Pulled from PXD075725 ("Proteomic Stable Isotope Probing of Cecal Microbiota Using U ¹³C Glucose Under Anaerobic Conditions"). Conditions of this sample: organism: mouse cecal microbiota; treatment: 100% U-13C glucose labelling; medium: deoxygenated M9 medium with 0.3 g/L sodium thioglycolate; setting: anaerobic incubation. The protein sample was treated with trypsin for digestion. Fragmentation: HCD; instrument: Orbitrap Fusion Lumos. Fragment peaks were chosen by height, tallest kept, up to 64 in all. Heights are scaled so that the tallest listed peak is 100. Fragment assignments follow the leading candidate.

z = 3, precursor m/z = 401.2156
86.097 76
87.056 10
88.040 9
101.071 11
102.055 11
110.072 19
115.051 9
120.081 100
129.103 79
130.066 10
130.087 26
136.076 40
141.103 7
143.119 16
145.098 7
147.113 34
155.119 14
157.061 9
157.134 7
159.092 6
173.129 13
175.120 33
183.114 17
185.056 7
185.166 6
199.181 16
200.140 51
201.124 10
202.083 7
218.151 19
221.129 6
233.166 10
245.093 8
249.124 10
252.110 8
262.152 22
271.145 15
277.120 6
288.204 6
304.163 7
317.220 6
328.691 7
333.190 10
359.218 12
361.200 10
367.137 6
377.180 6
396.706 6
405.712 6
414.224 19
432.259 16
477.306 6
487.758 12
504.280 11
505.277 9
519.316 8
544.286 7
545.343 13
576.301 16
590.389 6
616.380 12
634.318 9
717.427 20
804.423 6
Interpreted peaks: 120.081 is imm F, 129.103 is y1-H2O, 86.097 is imm L/I, 200.140 is a2, 147.113 is y1, 130.087 is y1-NH3, 218.151 is y2, 110.072 is imm H, 414.224 is y8^2+, 487.758 is y9^2+, 201.124 is y2-NH3, 87.056 is a1, 519.316 is y5, 328.691 is y6^2+, 317.220 is y3, 405.712 is y8-NH3^2+
Proposed sequence: NLFGNHTTVAK
Confidence: 0.99
Other contenders: none
Molecular formula: C53H84N16O16 | Calculated mass: 1200.6251 Da | Mass error: -0.1 ppm | Share of listed intensity explained: 48% | Bond coverage: 7 of 10 | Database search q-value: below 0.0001 | Neutral mass: 1200.625 Da | Order not shown by the fragments: N1-L2, G4-N5